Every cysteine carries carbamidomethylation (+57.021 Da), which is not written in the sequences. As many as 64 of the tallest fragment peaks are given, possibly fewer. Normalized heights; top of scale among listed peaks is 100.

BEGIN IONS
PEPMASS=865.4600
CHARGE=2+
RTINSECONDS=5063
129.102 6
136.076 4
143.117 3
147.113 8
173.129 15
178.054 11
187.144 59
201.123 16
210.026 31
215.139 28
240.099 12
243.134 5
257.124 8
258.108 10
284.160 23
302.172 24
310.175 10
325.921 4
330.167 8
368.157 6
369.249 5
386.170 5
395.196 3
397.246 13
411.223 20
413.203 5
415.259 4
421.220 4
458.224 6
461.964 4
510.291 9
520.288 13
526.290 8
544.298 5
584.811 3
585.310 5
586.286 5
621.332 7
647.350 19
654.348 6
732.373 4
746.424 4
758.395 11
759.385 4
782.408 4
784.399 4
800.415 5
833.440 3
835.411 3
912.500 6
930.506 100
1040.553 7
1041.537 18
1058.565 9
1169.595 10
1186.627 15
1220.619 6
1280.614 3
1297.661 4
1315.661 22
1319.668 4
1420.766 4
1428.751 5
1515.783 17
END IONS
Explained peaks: y8 = 930.506; a2 = 187.144; b2 = 215.139; b3 = 302.172; b3-H2O = 284.160; y11 = 1315.661; y3 = 411.223; y5 = 647.350; y9-NH3 = 1041.537; y13 = 1515.783; int(IS) = 201.123; y10 = 1186.627; int(IS-CO) = 173.129; int(PSVHV) = 520.288; b4-H2O = 397.246; int(EQ-H2O) = 240.099; y13++ = 758.395; y10-NH3 = 1169.595; int(EQ) = 258.108; y2 = 310.175; y9 = 1058.565; y4 = 510.291; y1 = 147.113; int(SLE) = 330.167; int(QQ) = 257.124; b5-H2O = 526.290; y9-H2O = 1040.553; int(PSVHVT) = 621.332; b11 = 1220.619; int(SLEQ) = 458.224; y1-H2O = 129.102; b6-H2O = 654.348; y8-H2O = 912.500; int(EQQ-H2O) = 368.157; y10-NH3++ = 585.310; y12 = 1428.751; b5 = 544.298; b7 = 800.415; int(EQQ) = 386.170; int(LE) = 243.134; y6 = 746.424; y11-H2O = 1297.661; b7-H2O = 782.408; int(PSVH) = 421.220; b4 = 415.259; b13 = 1420.766; imm Y = 136.076; y10-H2O++ = 584.811; y7 = 833.440
Proposed sequence: TISLEQQPSVHVTYK (very high, 99%)
Elemental formula: C77H124N20O25 | Precursor mass error: +0.5 ppm | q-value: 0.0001 | Observed mass: 1728.905 Da | Order taken from the database: T1-I2

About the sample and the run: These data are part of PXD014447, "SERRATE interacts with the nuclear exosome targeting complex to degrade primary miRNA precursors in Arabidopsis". The sample originates from Arabidopsis thaliana. Flowers ground in liquid nitrogen, lysed, anti-GFP or anti-FLAG magnetic microbead IP (μMACS), elution, trypsin digestion; nanoLC-MS/MS on EASY-nanoLC-1000 with Q Exactive Plus; Mascot/Proline, spectral counting. Proteins were subjected to digestion with trypsin.